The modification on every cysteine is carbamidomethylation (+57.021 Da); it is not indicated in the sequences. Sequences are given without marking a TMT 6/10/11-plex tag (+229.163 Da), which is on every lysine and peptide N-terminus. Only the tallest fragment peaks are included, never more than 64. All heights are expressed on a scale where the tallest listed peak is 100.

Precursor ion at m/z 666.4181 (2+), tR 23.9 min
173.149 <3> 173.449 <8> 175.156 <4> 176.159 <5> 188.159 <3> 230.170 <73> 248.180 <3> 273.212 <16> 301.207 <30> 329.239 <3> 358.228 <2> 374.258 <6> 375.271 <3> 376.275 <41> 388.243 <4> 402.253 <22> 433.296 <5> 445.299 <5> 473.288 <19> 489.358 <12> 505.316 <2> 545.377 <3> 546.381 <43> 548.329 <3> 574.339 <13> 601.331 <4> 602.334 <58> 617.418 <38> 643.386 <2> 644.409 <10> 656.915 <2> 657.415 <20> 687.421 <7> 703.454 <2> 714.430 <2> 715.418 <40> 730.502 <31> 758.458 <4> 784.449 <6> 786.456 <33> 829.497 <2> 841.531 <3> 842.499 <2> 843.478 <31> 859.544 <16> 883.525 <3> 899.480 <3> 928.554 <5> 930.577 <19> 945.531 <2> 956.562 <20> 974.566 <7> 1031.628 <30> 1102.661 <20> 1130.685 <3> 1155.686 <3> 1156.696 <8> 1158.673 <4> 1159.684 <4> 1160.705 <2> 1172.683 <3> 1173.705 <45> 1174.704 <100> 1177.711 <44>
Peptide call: ATAELAGLK 0.99
PTMs: only the fixed ones
Elemental formula: C54[13C]8H108N12[15N]2O17
Calculated monoisotopic mass: 1330.8226 Da
Error: -0.7 ppm
Matched intensity: 65%
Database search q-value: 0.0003
Measured neutral mass: 1330.822 Da
Residues the ladder does not order: none
Fragment assignments:
173.149 <3> [unassigned] 173.449 <8> [unassigned] 175.156 <4> [unassigned] 176.159 <5> [unassigned] 188.159 <3> [unassigned] 230.170 <73> [intact tag] 248.180 <3> [unassigned] 273.212 <16> [a1] 301.207 <30> [b1] 329.239 <3> [unassigned] 358.228 <2> [unassigned] 374.258 <6> [a2] 375.271 <3> [unassigned] 376.275 <41> [y1] 388.243 <4> [unassigned] 402.253 <22> [b2] 433.296 <5> [unassigned] 445.299 <5> [a3] 473.288 <19> [b3] 489.358 <12> [y2] 505.316 <2> [unassigned] 545.377 <3> [unassigned] 546.381 <43> [y3] 548.329 <3> [unassigned] 574.339 <13> [a4] 601.331 <4> [unassigned] 602.334 <58> [b4] 617.418 <38> [y4] 643.386 <2> [unassigned] 644.409 <10> [unassigned] 656.915 <2> [unassigned] 657.415 <20> [p-H2O++] 687.421 <7> [a5] 703.454 <2> [unassigned] 714.430 <2> [unassigned] 715.418 <40> [b5] 730.502 <31> [y5] 758.458 <4> [a6] 784.449 <6> [unassigned] 786.456 <33> [b6] 829.497 <2> [unassigned] 841.531 <3> [y6-H2O] 842.499 <2> [unassigned] 843.478 <31> [b7] 859.544 <16> [y6] 883.525 <3> [unassigned] 899.480 <3> [unassigned] 928.554 <5> [unassigned] 930.577 <19> [y7] 945.531 <2> [unassigned] 956.562 <20> [b8] 974.566 <7> [unassigned] 1031.628 <30> [y8] 1102.661 <20> [unassigned] 1130.685 <3> [unassigned] 1155.686 <3> [unassigned] 1156.696 <8> [unassigned] 1158.673 <4> [unassigned] 1159.684 <4> [unassigned] 1160.705 <2> [unassigned] 1172.683 <3> [unassigned] 1173.705 <45> [unassigned] 1174.704 <100> [unassigned] 1177.711 <44> [unassigned]

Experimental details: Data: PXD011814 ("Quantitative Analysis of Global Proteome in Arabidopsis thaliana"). The sample comes from Arabidopsis thaliana. Quantitative proteomics of Arabidopsis thaliana seedlings comparing the gr1 mutant with wild type. Samples were TMT 6-plex labelled, pooled and fractionated by high pH reverse-phase HPLC, so each run is one fraction of the mixed sample. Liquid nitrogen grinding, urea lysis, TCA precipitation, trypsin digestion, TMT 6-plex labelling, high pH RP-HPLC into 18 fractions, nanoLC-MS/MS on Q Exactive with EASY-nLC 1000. Experimental condition: material: seedling. Proteins were digested with trypsin. The spectra come from Q Exactive, and fragmentation was by HCD.